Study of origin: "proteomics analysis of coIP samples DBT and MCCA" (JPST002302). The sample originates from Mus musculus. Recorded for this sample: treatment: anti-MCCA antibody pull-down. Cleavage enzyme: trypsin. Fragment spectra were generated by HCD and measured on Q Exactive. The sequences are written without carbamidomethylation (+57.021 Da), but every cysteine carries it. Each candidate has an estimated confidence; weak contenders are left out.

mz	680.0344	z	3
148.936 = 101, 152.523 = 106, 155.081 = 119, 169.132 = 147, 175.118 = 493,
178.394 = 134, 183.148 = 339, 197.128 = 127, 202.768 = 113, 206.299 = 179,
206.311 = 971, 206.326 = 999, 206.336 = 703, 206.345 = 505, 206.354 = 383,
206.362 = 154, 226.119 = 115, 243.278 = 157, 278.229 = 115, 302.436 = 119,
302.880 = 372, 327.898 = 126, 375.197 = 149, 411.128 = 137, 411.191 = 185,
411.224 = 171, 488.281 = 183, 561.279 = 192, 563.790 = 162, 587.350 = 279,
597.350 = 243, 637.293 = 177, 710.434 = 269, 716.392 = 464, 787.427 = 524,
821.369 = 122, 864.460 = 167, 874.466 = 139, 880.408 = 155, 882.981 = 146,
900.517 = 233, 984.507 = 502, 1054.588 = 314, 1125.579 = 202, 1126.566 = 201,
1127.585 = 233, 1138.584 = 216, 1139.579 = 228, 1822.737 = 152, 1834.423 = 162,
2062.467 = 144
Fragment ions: 175.118 (y1); 375.197 (y3); 488.281 (y4); 561.279 (b9-NH3^2+); 587.350 (y5); 597.350 (b4); 710.434 (b5); 716.392 (y6); 787.427 (y7); 900.517 (y8); 984.507 (b7); 1054.588 (y10); 1138.584 (b9); 1139.579 (b9 isotope)
Potential peptides:
1. (+42.01)-RWLVLCNPGLAEVIAER - likely, 65%
Observed mass: 2037.081 Da